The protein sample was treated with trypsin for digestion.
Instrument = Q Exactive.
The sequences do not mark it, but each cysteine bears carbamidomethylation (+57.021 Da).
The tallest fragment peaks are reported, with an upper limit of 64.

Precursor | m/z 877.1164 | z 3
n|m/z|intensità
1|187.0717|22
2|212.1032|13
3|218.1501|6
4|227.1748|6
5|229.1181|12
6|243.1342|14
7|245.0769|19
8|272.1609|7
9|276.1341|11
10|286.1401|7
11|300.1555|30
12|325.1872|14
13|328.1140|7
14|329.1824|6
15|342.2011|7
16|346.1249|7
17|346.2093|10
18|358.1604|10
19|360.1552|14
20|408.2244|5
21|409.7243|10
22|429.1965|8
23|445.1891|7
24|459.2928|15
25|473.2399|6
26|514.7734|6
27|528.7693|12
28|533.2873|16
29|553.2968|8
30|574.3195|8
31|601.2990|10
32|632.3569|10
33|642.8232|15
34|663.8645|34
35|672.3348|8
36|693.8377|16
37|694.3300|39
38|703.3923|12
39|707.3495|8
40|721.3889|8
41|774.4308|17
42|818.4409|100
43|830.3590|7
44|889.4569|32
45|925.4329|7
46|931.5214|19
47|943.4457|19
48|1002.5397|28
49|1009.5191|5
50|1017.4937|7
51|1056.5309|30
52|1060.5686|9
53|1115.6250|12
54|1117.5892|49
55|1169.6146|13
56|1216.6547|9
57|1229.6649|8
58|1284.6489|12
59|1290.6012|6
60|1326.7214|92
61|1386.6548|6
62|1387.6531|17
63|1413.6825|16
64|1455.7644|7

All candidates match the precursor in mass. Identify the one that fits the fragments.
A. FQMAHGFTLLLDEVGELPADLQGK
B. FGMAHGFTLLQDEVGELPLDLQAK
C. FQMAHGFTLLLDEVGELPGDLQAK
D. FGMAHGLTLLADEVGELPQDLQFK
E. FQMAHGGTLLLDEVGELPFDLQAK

The answer is E.

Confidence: 99%
Annotated peaks: 818.44: y7 | 1117.59: y10 | 1056.53: b10 | 943.45: b9 | 931.52: y8 | 1413.68: b13 | 642.82: b12²⁺ | 459.29: y4 | 360.16: int PFD | 1169.61: b11 | 528.77: b10²⁺ | 1284.65: b12 | 276.13: b2 | 409.72: y7²⁺ | 358.16: int LDE | 346.21: y3 | 601.30: int PFDLQ | 1216.65: y11 | 1060.57: y9 | 707.35: b13²⁺ | 574.32: y5 | 672.33: int PFDLQA | 721.39: y6 | 272.16: int GTL | 925.43: b9-H2O | 286.14: int EVG | 830.36: b8 | 342.20: int LLD | 473.24: int LPFD | 218.15: y2 | 329.18: y3-NH3
Probably co-isolated: DALEPNLLDAAVGMVAR [z=2] - 187.07: b2 | 300.16: b3 | 429.20: b4 | 533.29: y5 | 632.36: y6 | 703.39: y7 | 774.43: y8 | 889.46: y9 | 1002.54: y10 | 1115.63: y11 | 1229.66: y12 | 1326.72: y13 | 1455.76: y14